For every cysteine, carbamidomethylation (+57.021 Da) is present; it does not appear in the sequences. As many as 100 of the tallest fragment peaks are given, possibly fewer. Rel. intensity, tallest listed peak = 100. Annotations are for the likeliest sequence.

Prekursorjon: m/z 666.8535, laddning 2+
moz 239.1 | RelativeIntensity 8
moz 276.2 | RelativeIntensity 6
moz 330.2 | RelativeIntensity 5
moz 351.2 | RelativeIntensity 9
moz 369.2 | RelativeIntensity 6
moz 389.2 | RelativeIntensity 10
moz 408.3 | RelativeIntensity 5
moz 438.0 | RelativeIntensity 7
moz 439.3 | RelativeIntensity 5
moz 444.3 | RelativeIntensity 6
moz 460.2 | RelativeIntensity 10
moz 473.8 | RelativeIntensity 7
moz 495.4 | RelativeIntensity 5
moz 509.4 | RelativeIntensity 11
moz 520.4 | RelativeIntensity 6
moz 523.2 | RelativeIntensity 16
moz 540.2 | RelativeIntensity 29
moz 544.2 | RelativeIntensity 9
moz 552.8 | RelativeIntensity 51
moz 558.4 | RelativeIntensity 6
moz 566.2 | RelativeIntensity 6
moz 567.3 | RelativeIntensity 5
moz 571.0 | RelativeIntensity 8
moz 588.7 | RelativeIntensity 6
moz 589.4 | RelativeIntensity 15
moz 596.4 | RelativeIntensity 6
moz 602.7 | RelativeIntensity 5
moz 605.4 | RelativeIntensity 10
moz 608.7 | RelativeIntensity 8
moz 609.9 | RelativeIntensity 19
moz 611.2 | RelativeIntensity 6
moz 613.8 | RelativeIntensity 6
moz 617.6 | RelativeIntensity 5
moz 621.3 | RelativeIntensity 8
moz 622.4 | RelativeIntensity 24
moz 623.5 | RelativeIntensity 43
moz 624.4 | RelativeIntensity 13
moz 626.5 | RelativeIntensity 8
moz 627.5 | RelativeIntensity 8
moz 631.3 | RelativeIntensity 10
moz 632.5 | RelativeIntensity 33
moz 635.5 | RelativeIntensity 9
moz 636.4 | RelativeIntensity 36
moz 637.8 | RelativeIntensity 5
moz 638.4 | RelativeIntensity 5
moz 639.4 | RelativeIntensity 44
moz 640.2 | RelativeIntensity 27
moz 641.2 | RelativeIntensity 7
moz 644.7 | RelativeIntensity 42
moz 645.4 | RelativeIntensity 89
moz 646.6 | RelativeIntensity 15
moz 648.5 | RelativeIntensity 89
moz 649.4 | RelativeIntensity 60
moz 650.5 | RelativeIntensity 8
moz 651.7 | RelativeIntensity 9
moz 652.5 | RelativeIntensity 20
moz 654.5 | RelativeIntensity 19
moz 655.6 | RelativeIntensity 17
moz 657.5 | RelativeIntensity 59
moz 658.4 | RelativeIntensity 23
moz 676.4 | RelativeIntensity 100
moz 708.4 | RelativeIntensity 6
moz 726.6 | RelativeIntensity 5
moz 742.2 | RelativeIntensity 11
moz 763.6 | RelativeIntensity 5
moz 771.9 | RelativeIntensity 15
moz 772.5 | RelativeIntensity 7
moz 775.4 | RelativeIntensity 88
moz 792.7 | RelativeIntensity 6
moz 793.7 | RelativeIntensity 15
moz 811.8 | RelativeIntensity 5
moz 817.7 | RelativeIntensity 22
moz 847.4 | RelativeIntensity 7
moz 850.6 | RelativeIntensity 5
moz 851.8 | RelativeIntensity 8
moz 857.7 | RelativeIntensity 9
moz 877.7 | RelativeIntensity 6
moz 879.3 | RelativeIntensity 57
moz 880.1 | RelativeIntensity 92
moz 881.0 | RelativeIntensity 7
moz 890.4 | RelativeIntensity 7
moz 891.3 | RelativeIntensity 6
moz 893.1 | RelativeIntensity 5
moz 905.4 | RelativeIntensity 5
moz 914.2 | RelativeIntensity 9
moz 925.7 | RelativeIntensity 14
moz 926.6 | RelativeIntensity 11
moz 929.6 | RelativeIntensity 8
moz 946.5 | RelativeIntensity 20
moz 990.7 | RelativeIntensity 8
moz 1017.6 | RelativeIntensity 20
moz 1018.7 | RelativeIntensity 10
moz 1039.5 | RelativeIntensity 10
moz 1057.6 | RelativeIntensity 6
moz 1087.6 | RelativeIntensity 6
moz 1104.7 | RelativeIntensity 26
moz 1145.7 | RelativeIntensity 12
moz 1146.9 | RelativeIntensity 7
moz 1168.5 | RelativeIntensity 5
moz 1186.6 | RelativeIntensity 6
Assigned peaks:
| m/z | ion |
|---|---|
| 276.2 | y2 |
| 389.2 | y3 |
| 460.2 | y4 |
| 589.4 | y5 |
| 676.4 | y6 |
| 775.4 | y7 |
| 946.5 | y8 |
| 473.8 | y8^2 |
| 1017.6 | y9 |
| 509.4 | y9^2 |
| 1104.7 | y10 |
| 552.8 | y10^2 |
| 558.4 | b5 |
| 1057.6 | b10 |
| 1186.6 | b11 |
| 929.6 | y8-NH3 |
| 1087.6 | y10-NH3 |
| 369.2 | b4-H2O |
| 639.4 | b6-H2O |
| 1018.7 | y9 isotope |
Top candidate: EVSAK(carb)VSEALEK
Chance of being right: 0.90
Calculated mass: 1331.6933 Da | Error: -0.6 ppm | Cleavages seen: 10 of 11 | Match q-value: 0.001 | Protein: NH(3)-dependent NAD(+) synthetase (nadE, P08164) | Species: Bacillus subtilis | Precursor neutral mass: 1331.692 Da

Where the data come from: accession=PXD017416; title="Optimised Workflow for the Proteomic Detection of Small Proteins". The sample derives from Bacillus subtilis subsp. subtilis str. 168. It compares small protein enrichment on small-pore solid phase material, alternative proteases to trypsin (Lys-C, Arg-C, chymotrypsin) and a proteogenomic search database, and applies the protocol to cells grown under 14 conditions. Sample conditions: strain: 168 trp+; material: cells; extract: Lys-C digest; method: LTQ Orbitrap Elite, CID. Enzymatic digestion was performed using trypsin. Acquired with CID fragmentation. Fragment tolerance: 0.5 m/z.